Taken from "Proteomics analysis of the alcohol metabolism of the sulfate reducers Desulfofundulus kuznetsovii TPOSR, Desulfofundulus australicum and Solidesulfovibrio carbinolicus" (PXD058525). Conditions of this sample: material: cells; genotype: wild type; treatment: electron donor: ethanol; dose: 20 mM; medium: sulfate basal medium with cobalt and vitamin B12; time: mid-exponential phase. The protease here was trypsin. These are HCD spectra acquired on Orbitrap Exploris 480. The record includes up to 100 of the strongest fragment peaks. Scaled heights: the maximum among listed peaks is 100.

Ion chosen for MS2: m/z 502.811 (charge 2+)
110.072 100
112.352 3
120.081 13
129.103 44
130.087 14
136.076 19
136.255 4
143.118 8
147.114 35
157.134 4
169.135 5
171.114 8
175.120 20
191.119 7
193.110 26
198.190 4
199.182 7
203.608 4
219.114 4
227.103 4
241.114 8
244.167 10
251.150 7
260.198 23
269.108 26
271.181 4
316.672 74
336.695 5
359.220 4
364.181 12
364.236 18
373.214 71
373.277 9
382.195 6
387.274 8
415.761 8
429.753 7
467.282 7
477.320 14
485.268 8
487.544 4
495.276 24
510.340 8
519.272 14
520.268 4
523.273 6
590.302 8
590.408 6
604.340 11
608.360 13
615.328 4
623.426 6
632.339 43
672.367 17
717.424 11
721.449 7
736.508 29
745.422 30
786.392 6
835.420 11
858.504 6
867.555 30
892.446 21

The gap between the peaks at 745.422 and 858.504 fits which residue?
The gap is 113.082, which matches leucine or isoleucine (L/I), residue mass 113.084.

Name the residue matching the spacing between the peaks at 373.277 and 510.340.
The match is histidine (H): gap 137.063, residue mass 137.059.

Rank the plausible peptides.
HMLLHLIK
ID confidence: high, 99%
Next best: none

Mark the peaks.
m/z 147.114: y1
m/z 260.198: y2
m/z 373.277: y3
m/z 510.340: y4
m/z 623.426: y5
m/z 736.508: y6
m/z 867.555: y7
m/z 269.108: b2
m/z 382.195: b3
m/z 495.276: b4
m/z 632.339: b5
m/z 316.672: b5²⁺
m/z 745.422: b6
m/z 373.214: b6²⁺
m/z 858.504: b7
m/z 429.753: b7²⁺
m/z 129.103: y1-H2O
m/z 130.087: y1-NH3
m/z 364.181: b3-H2O
m/z 241.114: a2
m/z 467.282: a4
m/z 604.340: a5
m/z 717.424: a6
m/z 251.150: int. LH
m/z 364.236: int. LLH
m/z 477.320: int. LLHL
m/z 110.072: immonium H

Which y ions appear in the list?
y1, y2, y3, y4, y5, y6 and y7.